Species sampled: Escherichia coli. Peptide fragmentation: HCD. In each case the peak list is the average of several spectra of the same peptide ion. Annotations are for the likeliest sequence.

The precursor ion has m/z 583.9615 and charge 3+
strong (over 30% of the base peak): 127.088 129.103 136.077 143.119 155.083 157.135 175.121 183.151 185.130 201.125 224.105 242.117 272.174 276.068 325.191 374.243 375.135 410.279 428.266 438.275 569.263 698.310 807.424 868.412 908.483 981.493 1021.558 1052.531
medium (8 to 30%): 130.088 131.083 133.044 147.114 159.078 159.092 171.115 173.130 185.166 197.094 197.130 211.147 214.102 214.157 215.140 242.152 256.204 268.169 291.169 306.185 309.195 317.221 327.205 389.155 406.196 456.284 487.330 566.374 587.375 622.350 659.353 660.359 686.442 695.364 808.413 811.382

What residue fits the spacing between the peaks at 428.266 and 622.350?
For a gap of 194.084, the match is histidine (H) with carbamidomethylation, with residue mass 194.080.

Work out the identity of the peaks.
175.121,y1 +R
272.174,y2 +P
428.266,y4 +GV
622.350,y5 +H(cam)
807.424,y8 +GGA
908.483,y9 +T
1021.558,y10 +L
155.083,b2 +GP
242.117,b3 +S
224.105,b3-H2O
127.088,a2
375.135,internal C(cam)DV
389.155,internal IC(cam)D
133.044,immonium C(cam)

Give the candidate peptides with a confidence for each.
GPSIC(cam)DVLTGGAH(cam)GVPR
Confidence in the match: almost certain, 99%

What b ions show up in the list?
b2 and b3.

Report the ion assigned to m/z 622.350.
The ion observed at m/z 622.350 is y5. It represents the last 5 residues (HGVPR), charge 1+.